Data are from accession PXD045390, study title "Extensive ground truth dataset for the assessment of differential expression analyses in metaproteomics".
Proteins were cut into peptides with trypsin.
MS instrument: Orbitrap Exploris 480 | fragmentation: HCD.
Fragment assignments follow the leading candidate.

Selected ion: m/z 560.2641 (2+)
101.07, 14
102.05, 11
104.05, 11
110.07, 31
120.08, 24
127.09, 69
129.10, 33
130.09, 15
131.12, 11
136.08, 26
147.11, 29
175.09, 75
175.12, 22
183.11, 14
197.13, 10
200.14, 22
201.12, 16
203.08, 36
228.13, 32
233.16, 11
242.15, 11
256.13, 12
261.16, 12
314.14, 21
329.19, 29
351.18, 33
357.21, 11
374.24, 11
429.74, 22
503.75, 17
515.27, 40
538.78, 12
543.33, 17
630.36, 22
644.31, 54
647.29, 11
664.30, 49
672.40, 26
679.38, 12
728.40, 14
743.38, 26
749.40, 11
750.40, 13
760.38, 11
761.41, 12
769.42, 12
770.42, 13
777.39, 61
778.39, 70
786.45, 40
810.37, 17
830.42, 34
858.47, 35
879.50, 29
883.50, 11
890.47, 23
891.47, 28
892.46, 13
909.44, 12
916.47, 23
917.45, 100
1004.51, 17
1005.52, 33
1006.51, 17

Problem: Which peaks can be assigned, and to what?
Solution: 175.12 -> y1, 329.19 -> y3, 515.27 -> y4, 644.31 -> y5, 743.38 -> y6, 830.42 -> y7, 917.45 -> y8, 203.08 -> b2, 314.14 -> y5-NH3^2+, 175.09 -> a2, 102.05 -> imm E, 104.05 -> imm M

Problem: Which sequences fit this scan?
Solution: AMSSVEWPGR
Chance of being right: 0.99
Apparently also in the isolation window: VNHPSEILNIGQQVK, 3+, precursor 559.31. Ions: 147.11 -> y1, 351.18 -> b3, 374.24 -> y3, 664.30 -> b6, 672.40 -> y6, 777.39 -> b7, 786.45 -> y7, 890.47 -> b8, 1004.51 -> b9